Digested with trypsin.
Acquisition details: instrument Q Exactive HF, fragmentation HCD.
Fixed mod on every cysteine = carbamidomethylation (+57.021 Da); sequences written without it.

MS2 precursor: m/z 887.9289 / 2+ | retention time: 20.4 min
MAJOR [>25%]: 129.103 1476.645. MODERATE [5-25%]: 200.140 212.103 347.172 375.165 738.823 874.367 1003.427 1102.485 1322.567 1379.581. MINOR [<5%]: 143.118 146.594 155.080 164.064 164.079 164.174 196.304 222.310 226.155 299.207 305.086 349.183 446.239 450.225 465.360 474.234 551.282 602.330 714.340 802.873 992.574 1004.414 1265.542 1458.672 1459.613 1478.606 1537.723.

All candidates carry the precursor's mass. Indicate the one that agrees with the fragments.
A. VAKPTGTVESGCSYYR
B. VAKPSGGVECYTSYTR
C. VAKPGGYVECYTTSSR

It's C: VAKPGGYVECYTTSSR. Totals of matched b and y ions: 5 for A, 5 for B and 14 for C.

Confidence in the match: 99%
Interpreted peaks: 349.183 [y3] | 450.225 [y4] | 551.282 [y5] | 714.340 [y6] | 874.367 [y7] | 1003.427 [y8] | 1102.485 [y9] | 1265.542 [y10] | 1322.567 [y11] | 1379.581 [y12] | 1476.645 [y13] | 738.823 [y13++] | 802.873 [y14++] | 299.207 [b3] | 1459.613 [y13-NH3] | 143.118 [a2] | 155.080 [internal PG] | 200.140 [internal AK] | 212.103 [internal PGG] | 226.155 [internal KP] | 375.165 [internal PGGY] | 474.234 [internal PGGYV]